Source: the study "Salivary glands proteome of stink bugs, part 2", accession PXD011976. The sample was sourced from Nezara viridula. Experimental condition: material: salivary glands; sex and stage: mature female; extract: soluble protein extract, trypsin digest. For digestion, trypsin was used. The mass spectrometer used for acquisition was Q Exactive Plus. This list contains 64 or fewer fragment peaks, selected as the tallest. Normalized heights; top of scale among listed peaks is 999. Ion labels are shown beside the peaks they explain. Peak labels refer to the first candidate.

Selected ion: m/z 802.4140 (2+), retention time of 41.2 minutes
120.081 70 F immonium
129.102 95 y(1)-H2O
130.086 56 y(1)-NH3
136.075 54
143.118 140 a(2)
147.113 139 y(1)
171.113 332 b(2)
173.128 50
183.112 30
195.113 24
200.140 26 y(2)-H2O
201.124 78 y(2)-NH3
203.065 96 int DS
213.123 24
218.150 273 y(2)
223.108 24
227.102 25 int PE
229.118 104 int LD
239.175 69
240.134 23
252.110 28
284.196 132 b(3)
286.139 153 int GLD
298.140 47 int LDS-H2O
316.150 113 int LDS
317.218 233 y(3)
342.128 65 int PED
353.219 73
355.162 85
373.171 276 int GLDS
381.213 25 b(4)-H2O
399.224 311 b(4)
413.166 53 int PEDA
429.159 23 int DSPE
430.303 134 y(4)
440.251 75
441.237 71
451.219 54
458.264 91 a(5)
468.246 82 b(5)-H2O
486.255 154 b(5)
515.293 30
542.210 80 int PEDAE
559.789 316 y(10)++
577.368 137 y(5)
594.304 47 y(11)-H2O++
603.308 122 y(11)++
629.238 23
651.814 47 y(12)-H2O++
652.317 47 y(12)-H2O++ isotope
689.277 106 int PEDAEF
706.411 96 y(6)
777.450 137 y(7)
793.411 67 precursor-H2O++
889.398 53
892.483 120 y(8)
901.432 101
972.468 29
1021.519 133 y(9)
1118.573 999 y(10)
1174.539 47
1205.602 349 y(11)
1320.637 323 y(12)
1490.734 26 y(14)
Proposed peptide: LGLDSPEDAEFIVAK
Match probability: 0.99
Mods: none
Elemental formula: C72H114N16O25
Monoisotopic mass: 1602.8141 Da
Mass error: -0.4 ppm
Explained intensity: 87%
Cleavages seen: 14 of 14
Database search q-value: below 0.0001
Protein: PCI domain-containing protein (NEZAVI_LOCUS4335, A0A9P0EEZ2)
Protein positions: 379-393
Observed mass: 1602.813 Da